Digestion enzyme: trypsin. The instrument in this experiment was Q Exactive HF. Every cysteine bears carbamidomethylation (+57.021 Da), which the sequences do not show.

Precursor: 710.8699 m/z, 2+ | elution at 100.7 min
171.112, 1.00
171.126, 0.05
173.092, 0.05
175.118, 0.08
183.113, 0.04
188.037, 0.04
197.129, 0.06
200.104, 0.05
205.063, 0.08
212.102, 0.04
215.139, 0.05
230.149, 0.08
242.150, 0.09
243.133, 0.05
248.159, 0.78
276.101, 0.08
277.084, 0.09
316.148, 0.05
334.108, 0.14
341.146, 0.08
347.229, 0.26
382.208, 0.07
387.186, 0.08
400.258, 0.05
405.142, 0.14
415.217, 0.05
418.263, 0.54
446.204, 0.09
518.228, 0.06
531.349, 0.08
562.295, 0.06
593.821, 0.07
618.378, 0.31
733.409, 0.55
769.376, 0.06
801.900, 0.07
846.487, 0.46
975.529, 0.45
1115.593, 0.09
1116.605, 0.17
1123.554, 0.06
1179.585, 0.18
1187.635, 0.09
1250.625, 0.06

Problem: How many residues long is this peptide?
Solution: Residue count: 14.

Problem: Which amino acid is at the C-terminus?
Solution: K, lysine.

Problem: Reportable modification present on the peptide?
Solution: Yes. Modification entry: oxidation on M5.

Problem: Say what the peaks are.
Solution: 171.11 [b2] | 205.06 [internal GM(+15.99)] | 215.14 [internal EL-CO] | 230.15 [y2-H2O] | 242.15 [b3] | 243.13 [internal EL] | 248.16 [y2] | 276.10 [internal AGM(+15.99)] | 277.08 [internal M(+15.99)E] | 316.15 [internal LDS] | 334.11 [internal GM(+15.99)E] | 347.23 [y3] | 382.21 [b5-CH4SO] | 387.19 [internal DSIA] | 400.26 [y4-H2O] | 405.14 [internal AGM(+15.99)E] | 418.26 [y4] | 446.20 [b5] | 531.35 [y5] | 618.38 [y6] | 733.41 [y7] | 846.49 [y8] | 975.53 [y9] | 1115.59 [y11-CH4SO] | 1179.59 [y11] | 1250.63 [y12]

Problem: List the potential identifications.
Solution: {"VAAGM(+15.99)ELDSIAVTK": "near certain"}

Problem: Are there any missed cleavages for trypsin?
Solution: Missed cleavages: none.

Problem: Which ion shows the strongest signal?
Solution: At m/z 171.112 the ion is b2, which denotes the first 2 residues (VA), charge 1+.

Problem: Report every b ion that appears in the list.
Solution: b2, b3 and b5.